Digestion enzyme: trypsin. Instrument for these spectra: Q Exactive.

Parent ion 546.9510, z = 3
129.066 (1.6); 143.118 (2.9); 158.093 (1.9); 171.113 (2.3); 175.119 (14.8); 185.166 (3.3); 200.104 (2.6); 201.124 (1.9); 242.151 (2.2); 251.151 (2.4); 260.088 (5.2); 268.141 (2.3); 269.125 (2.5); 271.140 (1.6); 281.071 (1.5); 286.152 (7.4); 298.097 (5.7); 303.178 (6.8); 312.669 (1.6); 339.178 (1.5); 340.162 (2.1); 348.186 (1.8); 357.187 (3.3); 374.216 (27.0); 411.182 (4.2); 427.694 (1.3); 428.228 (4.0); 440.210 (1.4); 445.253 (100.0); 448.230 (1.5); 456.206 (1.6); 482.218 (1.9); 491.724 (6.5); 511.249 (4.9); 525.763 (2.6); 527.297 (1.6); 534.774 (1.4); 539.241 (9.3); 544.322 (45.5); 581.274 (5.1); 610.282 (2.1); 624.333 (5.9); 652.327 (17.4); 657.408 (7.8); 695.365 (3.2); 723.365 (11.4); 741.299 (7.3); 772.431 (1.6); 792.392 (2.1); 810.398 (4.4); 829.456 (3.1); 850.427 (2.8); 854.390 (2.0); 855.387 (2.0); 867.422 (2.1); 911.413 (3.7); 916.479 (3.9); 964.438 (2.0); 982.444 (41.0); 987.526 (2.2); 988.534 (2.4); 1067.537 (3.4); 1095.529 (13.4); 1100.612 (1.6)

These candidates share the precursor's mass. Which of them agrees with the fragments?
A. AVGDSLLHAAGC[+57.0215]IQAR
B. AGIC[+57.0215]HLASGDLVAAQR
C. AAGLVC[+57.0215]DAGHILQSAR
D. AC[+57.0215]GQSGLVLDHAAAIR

The answer is AGIC[+57.0215]HLASGDLVAAQR, option B.

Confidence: 99%
Assignments:
- 129.07: b2
- 143.12: int GI-CO
- 158.09: y1-NH3
- 171.11: int GI
- 175.12: y1
- 200.10: int AQ
- 242.15: b3
- 251.15: int HL
- 260.09: int SGD
- 271.14: int AAQ
- 286.15: y2-NH3
- 298.10: int C[+57.0215]H
- 303.18: y2
- 357.19: y3-NH3
- 374.22: y3
- 411.18: int IC[+57.0215]H
- 428.23: y4-NH3
- 445.25: y4
- 482.22: int C[+57.0215]HLA
- 491.72: b10^2
- 511.25: a5
- 527.30: y5-NH3
- 539.24: b5
- 544.32: y5
- 624.33: a6
- 652.33: b6
- 657.41: y6
- 695.37: a7
- 723.37: b7
- 772.43: y7
- 792.39: b8-H2O
- 810.40: b8
- 829.46: y8
- 867.42: b9
- 916.48: y9
- 964.44: b10-H2O
- 982.44: b10
- 987.53: y10
- 988.53: y10 iso1
- 1067.54: a11
- 1095.53: b11
- 1100.61: y11